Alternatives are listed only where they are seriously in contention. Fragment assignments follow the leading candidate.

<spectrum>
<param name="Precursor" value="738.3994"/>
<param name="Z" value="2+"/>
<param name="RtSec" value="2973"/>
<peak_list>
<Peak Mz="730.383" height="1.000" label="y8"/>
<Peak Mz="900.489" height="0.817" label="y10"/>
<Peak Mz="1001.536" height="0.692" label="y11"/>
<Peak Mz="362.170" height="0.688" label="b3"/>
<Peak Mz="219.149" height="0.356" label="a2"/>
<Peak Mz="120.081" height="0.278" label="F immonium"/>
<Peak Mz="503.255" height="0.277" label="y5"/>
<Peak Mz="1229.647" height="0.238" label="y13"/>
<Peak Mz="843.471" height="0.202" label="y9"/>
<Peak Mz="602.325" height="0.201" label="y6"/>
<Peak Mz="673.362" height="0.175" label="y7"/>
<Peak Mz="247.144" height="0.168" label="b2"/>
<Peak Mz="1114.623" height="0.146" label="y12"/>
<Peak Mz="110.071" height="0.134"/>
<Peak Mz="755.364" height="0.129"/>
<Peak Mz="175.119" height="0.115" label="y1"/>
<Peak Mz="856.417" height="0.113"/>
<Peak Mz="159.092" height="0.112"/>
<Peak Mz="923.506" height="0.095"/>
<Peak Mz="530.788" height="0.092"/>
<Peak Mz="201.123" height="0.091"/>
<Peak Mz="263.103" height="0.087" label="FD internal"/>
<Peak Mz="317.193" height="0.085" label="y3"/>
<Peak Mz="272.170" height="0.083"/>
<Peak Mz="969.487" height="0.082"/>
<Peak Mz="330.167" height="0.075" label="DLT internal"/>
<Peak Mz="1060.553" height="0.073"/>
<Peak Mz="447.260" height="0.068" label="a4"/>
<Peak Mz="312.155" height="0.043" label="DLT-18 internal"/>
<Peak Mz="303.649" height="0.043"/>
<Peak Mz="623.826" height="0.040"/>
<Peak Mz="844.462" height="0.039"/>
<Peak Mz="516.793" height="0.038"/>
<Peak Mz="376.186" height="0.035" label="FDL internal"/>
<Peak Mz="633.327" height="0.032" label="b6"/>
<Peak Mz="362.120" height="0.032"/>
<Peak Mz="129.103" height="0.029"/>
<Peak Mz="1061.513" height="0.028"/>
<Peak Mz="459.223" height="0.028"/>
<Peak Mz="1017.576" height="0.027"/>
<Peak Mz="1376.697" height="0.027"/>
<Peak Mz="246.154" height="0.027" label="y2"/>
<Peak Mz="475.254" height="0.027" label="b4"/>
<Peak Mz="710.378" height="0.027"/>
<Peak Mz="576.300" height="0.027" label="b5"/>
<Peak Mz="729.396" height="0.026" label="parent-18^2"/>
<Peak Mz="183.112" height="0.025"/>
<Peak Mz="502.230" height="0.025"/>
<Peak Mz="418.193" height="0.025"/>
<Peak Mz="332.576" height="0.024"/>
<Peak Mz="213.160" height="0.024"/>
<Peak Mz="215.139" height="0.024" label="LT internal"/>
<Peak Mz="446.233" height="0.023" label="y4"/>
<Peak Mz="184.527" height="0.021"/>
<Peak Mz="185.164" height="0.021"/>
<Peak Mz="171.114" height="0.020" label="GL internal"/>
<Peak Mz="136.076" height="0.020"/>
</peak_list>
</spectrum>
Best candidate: VFDLTGLGAVGEAAR
ID confidence: confident
Modifications: none
Elemental formula: C65H106N18O21
Explained intensity: 79%
Protein match: Fatty acid desaturase (RAM_20980, A0A9R0NXX3)
Residues: 263-277
Protein's organism: Amycolatopsis mediterranei
Neutral mass: 1474.784 Da

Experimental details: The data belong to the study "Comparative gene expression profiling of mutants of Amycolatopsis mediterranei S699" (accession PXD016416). Biological source: Amycolatopsis mediterranei S699. Sample details: material: cells. enzyme=trypsin. For these measurements the instrument was Q Exactive.